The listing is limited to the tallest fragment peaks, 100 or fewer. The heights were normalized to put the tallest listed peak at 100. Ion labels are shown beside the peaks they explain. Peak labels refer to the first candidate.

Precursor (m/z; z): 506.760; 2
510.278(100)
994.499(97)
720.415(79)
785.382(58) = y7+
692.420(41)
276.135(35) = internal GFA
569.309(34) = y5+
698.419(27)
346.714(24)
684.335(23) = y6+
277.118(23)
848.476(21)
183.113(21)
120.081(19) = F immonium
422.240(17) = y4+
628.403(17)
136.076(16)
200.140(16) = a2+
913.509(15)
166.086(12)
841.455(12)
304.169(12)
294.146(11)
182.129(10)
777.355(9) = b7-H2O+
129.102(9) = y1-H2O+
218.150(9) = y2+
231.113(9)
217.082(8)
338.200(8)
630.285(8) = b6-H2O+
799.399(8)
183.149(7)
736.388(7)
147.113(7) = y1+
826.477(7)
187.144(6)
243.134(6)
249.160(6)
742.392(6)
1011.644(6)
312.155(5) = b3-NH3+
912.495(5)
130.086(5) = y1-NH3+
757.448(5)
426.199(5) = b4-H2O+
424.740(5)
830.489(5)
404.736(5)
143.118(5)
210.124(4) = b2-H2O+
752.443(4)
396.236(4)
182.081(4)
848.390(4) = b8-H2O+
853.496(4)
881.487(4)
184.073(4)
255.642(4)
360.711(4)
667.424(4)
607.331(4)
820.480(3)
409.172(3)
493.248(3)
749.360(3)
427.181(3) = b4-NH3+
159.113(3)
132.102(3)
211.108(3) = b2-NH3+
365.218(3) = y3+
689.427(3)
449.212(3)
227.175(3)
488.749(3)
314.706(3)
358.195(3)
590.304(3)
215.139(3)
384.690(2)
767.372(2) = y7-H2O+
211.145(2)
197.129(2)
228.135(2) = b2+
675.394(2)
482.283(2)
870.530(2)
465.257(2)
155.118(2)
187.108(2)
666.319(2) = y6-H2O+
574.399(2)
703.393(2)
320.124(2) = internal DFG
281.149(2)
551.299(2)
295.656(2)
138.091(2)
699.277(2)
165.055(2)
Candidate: QVTDFGFAK
Match confidence: 99%
Runners-up: nothing close
PTMs: none; Explained intensity: 27%; Backbone bonds with an ion: 7 of 8
Another precursor seems to contribute: RPAANPIQF (2+, m/z 507.28): y1+ 166.09, y2+ 294.15, b4+ 396.24, b5+ 510.28, b6+ 607.33, b7+ 720.42, b8+ 848.48

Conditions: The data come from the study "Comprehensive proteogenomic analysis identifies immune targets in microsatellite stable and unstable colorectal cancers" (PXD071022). The sample comes from Homo sapiens. Conditions of this sample: material: primary tumor tissue (colon); clinical group: gastrointestinal stromal tumor; extract: HLA class I peptides (W6/32 immunoprecipitation). Enzyme: none (no digestion step). MS used: Orbitrap Ascend.